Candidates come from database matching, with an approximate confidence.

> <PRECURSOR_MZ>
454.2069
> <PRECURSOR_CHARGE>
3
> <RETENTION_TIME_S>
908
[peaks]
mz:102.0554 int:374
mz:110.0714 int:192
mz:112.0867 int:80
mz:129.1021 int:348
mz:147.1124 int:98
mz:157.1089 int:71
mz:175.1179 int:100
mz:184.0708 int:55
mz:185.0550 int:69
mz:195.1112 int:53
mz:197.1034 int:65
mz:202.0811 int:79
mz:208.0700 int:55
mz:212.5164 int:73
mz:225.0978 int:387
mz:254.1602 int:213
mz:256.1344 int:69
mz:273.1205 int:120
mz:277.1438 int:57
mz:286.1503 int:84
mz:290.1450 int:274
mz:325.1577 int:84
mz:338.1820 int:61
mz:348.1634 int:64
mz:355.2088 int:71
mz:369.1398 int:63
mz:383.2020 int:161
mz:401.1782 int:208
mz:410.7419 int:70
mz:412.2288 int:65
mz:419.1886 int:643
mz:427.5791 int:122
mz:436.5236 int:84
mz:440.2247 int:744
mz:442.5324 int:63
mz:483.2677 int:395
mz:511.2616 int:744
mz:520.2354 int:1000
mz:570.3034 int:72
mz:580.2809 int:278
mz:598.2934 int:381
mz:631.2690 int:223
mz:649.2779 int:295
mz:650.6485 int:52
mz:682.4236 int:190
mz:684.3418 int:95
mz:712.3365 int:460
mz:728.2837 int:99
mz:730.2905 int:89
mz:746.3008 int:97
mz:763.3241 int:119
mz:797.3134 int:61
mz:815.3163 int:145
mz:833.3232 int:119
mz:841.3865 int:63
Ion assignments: 290.1450 y2 +RD, 419.1886 y3 +E, 520.2354 y4 +T, 649.2779 y5 +E, 763.3241 y6 +N, 254.1602 b2 +RP, 383.2020 b3 +E, 440.2247 b4 +G, 511.2616 b5 +A, 256.1344 b5^2, 598.2934 b6 +S, 712.3365 b7 +N, 841.3865 b8 +E, 273.1205 y2-NH3, 401.1782 y3-H2O, 631.2690 y5-H2O, 746.3008 y6-NH3, 833.3232 y7-NH3, 580.2809 b6-H2O, 355.2088 a3, 412.2288 a4, 483.2677 a5, 684.3418 a7, 184.0708 SN-H2O internal, 202.0811 SN internal, 286.1503 ER internal, 102.0554 Imm-E, 112.0867 Imm-R-NH3
Call: RPEGASNETERD (confidence 0.99)
Modified residues: none; Formula: C52H85N19O24; Monoisotopic mass: 1359.6015 Da; Error: -1.9 ppm; Backbone bonds with an ion: 9 of 11; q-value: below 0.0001; Taxon: Mus musculus; Measured neutral mass: 1359.599 Da; Residues the ladder does not order: R1-P2, R11-D12

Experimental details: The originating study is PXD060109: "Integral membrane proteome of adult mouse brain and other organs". Sample organism: Mus musculus. Membrane preparations extracted with 100 mM Na2CO3 pH 11, pellets solubilized in ComplexioLyte91, short SDS-PAGE, in-gel tryptic digestion; nanoLC C18 reversed-phase, LTQ Orbitrap XL (also Q Exactive HF-X), label-free quantification. The sample: genotype: wild type; material: spleen; extract: integral membrane fraction (carbonate-extracted); time: adult. Proteins were digested with trypsin.